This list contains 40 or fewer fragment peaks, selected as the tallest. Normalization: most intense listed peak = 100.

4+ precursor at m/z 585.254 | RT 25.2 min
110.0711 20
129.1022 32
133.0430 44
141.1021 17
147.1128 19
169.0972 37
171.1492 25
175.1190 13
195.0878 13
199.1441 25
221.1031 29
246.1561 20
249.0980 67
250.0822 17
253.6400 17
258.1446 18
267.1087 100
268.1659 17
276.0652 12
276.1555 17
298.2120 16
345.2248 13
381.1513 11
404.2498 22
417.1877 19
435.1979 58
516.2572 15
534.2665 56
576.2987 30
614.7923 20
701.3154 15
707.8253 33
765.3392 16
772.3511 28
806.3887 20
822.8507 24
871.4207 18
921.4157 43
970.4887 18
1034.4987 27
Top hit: EHPAVC[+57.0215]DDGEGHIDTEGDKEK, probability 0.99
Modified residues: carbamidomethylation on C6
Molecular formula: C94H144N28O40S
Calculated monoisotopic mass: 2336.9815 Da
Intensity explained: 76%
Organism: Homo sapiens
Observed mass: 2336.987 Da
Residues whose order the peaks leave open: E1-H2, P3-A4, G9-E10, G11-H12, T15-E16, G17-D18
Explained peaks: 147.11 y1, 276.16 y2, 404.25 y3, 576.30 y5, 806.39 y7, 921.42 y8, 1034.50 y9, 614.79 y11++, 707.83 y13++, 765.34 y14++, 822.85 y15++, 267.11 b2, 435.20 b4, 534.27 b5, 129.10 y1-H2O, 258.14 y2-H2O, 249.10 b2-H2O, 417.19 b4-H2O, 516.26 b5-H2O, 141.10 int PA-CO, 169.10 int PA, 195.09 int GH, 268.17 int PAV, 276.07 int C[+57.0215]D, 381.15 int GEGH, 110.07 imm H, 133.04 imm C(cam)
Probably mixed in: VVVVASAAHC[+57.0215]R/2 at m/z 584.82, with 175.12 y1, 199.14 b2, 298.21 b3, 701.32 y6, 772.35 y7, 871.42 y8, 970.49 y9

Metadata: Taxonomy: Homo sapiens. The sample: clinical group: histologically normal; time: adult; material: retina; extract: basic reversed-phase peptide fractionation; method: basic reversed-phase fractionation, LTQ Orbitrap Elite; fraction: 10. Proteins were proteolysed with trypsin. Fragmentation used: HCD.